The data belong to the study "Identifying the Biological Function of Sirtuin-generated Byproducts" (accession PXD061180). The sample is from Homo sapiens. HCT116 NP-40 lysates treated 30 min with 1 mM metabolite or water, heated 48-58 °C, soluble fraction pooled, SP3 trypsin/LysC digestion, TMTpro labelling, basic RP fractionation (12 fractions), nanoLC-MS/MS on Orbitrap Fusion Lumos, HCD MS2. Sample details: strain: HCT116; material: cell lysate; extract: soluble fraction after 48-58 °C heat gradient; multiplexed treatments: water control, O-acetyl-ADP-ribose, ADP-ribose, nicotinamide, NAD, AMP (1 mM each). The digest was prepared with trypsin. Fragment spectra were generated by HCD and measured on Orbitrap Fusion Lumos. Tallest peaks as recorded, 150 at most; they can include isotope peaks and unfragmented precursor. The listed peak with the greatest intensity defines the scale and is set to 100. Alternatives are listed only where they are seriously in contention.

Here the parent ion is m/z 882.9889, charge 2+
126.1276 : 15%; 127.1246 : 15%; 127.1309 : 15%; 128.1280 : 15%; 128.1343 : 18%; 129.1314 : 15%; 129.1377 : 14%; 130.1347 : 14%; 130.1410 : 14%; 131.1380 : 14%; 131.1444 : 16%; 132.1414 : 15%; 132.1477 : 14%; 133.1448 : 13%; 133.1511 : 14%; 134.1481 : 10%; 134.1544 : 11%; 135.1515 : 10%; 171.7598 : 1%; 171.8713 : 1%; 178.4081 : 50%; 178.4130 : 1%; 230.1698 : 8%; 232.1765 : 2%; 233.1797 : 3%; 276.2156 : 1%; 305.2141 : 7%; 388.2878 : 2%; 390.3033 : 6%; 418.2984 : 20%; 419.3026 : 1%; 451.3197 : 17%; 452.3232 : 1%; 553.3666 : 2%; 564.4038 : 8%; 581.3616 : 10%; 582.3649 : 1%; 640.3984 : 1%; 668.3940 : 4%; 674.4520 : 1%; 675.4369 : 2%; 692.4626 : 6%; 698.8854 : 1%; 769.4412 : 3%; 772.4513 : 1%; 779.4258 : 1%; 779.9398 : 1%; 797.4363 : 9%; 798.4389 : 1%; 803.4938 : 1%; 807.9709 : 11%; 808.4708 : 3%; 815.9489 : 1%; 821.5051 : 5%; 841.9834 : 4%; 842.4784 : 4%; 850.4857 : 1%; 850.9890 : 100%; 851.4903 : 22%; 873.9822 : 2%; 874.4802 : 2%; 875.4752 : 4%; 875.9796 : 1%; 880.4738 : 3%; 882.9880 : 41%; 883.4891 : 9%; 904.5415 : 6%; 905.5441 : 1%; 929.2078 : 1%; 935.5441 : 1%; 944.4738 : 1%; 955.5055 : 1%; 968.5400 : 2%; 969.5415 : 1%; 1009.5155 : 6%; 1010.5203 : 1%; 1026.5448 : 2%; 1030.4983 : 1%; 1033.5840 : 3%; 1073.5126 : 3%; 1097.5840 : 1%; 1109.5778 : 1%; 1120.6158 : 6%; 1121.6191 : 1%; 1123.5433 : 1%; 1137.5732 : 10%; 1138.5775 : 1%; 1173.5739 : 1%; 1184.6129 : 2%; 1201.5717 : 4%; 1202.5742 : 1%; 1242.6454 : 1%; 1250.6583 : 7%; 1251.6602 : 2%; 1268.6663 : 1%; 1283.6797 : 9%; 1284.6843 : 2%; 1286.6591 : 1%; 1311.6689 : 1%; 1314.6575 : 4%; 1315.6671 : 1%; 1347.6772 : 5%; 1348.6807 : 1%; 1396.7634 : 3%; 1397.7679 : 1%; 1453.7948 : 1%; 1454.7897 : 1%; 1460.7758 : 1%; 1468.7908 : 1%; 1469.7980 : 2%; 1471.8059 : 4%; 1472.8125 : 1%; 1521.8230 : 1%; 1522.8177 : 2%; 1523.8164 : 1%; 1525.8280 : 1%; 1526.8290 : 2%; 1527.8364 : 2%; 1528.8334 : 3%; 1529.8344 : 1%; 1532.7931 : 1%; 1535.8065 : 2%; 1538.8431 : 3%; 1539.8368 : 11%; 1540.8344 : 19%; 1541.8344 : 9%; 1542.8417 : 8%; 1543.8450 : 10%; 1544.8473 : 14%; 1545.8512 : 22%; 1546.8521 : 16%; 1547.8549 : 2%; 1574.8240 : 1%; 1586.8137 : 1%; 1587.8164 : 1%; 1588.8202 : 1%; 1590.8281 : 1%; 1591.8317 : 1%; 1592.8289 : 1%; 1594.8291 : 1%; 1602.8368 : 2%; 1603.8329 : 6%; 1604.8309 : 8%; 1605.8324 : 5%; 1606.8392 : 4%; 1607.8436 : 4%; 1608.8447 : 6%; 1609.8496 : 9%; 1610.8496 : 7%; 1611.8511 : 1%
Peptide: [TMTpro]-LYSEM[Oxidation]EQLK[TMTpro] (confidence 99%)
PTMs: a TMTpro tag on the N-terminus, oxidation on M5 and a TMTpro tag on K9; Formula: C66[13C]14H131N13[15N]4O24S; Monoisotopic mass: 1763.9625 Da; Precursor mass error: +0.4 ppm; Bonds covered: 8 of 8; From protein: SHC SH2 domain-binding protein 1 (SHCBP1, Q8NEM2)
Annotation: 850.9890 -> parent-CH4SO^2+; 882.9880 -> parent^2+; 851.4903 -> parent-CH4SO^2+ isotope; 418.2984 -> b_1; 128.1343 -> reporter ion; 451.3197 -> y_1; 131.1444 -> reporter ion; 132.1414 -> reporter ion; 127.1309 -> reporter ion; 126.1276 -> reporter ion; 127.1246 -> reporter ion; 128.1280 -> reporter ion; 129.1314 -> reporter ion; 129.1377 -> reporter ion; 133.1511 -> reporter ion; 132.1477 -> reporter ion; 131.1380 -> reporter ion; 130.1347 -> reporter ion; 130.1410 -> reporter ion; 133.1448 -> reporter ion; 134.1544 -> reporter ion; 134.1481 -> reporter ion; 581.3616 -> b_2; 1137.5732 -> b_7-CH4SO; 135.1515 -> reporter ion; 797.4363 -> b_4; 883.4891 -> parent^2+ isotope; 1283.6797 -> y_8-CH4SO; 564.4038 -> y_2; 1250.6583 -> b_8-CH4SO; 305.2141 -> intact tag; 692.4626 -> y_3; 1120.6158 -> y_7-CH4SO; 390.3033 -> a_1; 904.5415 -> y_5-CH4SO; 1009.5155 -> b_6-CH4SO; 1347.6772 -> y_8; 821.5051 -> y_4; 1314.6575 -> b_8; 1201.5717 -> b_7; 668.3940 -> b_3; 1073.5126 -> b_6; 769.4412 -> a_4; 1033.5840 -> y_6-CH4SO; 880.4738 -> b_5-CH4SO; 968.5400 -> y_5; 553.3666 -> a_2; 1184.6129 -> y_7; 873.9822 -> parent-H2O^2+; 1251.6602 -> b_8-CH4SO isotope; 1284.6843 -> y_8-CH4SO isotope; 675.4369 -> y_3-NH3; 874.4802 -> parent-H2O^2+ isotope; 1138.5775 -> b_7-CH4SO isotope; 944.4738 -> b_5; 1173.5739 -> a_7; 803.4938 -> y_4-H2O; 1097.5840 -> y_6; 1202.5742 -> b_7 isotope; 452.3232 -> y_1 isotope; 1286.6591 -> a_8; 1315.6671 -> b_8 isotope; 779.4258 -> b_4-H2O; 798.4389 -> b_4 isotope; 674.4520 -> y_3-H2O; 905.5441 -> y_5-CH4SO isotope; 419.3026 -> b_1 isotope; 640.3984 -> a_3; 1121.6191 -> y_7-CH4SO isotope; 1010.5203 -> b_6-CH4SO isotope; 582.3649 -> b_2 isotope; 969.5415 -> y_5 isotope; 1348.6807 -> y_8 isotope